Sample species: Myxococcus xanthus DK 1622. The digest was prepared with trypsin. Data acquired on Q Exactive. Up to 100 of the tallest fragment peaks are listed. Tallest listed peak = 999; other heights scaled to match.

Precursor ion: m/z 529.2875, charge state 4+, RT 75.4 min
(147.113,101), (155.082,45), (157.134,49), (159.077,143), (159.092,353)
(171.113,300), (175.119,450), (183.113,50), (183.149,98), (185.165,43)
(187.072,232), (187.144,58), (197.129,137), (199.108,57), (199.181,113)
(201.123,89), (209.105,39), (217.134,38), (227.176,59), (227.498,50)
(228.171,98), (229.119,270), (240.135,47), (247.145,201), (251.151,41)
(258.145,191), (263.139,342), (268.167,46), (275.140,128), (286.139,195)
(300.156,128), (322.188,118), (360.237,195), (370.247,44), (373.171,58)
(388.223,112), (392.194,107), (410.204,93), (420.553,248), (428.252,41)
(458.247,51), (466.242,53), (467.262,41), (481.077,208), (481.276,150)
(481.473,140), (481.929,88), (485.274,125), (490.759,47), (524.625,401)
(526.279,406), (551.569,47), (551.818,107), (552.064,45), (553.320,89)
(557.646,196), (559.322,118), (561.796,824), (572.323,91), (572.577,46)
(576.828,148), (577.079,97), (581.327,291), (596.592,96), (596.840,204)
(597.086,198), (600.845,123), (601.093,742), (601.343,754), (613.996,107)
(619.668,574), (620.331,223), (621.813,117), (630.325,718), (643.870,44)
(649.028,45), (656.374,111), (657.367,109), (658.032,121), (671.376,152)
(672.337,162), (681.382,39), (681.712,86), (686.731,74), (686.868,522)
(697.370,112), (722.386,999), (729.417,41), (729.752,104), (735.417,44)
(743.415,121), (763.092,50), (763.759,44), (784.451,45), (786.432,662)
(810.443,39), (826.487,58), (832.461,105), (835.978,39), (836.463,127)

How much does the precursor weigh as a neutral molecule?
M = (m/z − 1.00728) × 4 = 2113.121 Da.

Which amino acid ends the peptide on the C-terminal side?
It is arginine (R).

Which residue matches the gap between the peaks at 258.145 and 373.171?
Spacing 115.026 -> aspartate (D), residue mass 115.027.

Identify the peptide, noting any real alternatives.
SGLDAVKALHAAVMQRFSGR
Assignment confidence: 99%
Other candidates: none

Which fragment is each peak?
159.077 [internal DA-CO] | 171.113 [internal GL] | 175.119 [y(1)] | 187.072 [internal DA] | 201.123 [internal LD-CO] | 209.105 [internal HA] | 228.171 [internal VK] | 229.119 [internal LD] | 240.135 [b(3)-H2O] | 251.151 [internal LH] | 258.145 [b(3)] | 286.139 [internal GLD] | 300.156 [internal LDA] | 322.188 [internal ALH] | 370.247 [internal AVKA] | 373.171 [b(4)] | 420.553 [y(11)^3] | 428.252 [b(9)^2] | 458.247 [y(12)^3] | 466.242 [y(4)] | 481.929 [y(13)^3] | 490.759 [y(8)^2] | 524.625 [y(14)^3] | 526.279 [y(9)^2] | 557.646 [y(15)^3] | 561.796 [y(10)^2] | 581.327 [y(16)^3] | 619.668 [y(17)^3] | 621.813 [y(11)-NH3^2] | 630.325 [y(11)^2] | 657.367 [y(18)^3] | 671.376 [b(7)] | 686.868 [y(12)^2] | 722.386 [y(13)^2] | 786.432 [y(14)^2] | 835.978 [y(15)^2]